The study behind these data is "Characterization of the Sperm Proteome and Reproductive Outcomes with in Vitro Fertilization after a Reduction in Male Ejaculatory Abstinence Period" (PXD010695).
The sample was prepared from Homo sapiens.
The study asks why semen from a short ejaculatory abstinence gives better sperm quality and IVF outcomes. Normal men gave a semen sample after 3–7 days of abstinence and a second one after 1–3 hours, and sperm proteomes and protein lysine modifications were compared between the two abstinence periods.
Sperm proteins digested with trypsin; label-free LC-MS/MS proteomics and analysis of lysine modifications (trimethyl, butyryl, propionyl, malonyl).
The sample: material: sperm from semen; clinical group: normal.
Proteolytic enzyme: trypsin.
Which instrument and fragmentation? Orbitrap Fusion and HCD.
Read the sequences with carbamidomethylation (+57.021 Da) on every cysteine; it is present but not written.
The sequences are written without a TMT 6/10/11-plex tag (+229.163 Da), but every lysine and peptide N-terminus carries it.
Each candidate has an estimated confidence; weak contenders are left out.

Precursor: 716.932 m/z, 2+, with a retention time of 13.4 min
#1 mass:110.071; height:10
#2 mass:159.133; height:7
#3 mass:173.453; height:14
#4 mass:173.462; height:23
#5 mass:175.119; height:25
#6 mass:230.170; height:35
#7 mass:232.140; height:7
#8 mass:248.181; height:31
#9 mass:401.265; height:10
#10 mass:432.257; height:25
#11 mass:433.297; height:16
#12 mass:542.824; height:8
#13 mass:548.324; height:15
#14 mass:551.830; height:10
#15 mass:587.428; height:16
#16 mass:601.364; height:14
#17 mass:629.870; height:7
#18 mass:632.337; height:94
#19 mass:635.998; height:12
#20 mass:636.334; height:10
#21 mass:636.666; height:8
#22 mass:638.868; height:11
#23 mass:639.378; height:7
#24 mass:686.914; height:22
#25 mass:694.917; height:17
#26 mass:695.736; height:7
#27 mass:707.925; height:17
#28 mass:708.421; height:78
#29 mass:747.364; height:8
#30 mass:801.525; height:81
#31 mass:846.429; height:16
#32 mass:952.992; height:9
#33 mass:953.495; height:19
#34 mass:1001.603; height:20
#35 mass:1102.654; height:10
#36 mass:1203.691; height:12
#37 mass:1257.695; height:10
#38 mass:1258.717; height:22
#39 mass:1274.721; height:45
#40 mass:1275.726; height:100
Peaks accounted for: 175.12 y1, 232.14 y2, 432.26 y4, 632.34 y6, 747.36 y7, 846.43 y8, 587.43 b1, 801.53 b3, 1001.60 b5, 1102.65 b6, 551.83 b6^2, 601.36 b7^2, 629.87 b8^2, 542.82 b6-H2O^2, 707.93 prec-H2O^2, 708.42 prec-NH3^2, 230.17 intact tag
Best match: KVDAETVGR, 99%
Molecular formula: C56[13C]8H111N15[15N]2O19
Theoretical neutral mass: 1431.8451 Da
Backbone bonds with an ion: 7 of 8
Neutral mass: 1431.849 Da
Order not shown by the fragments: A4-E5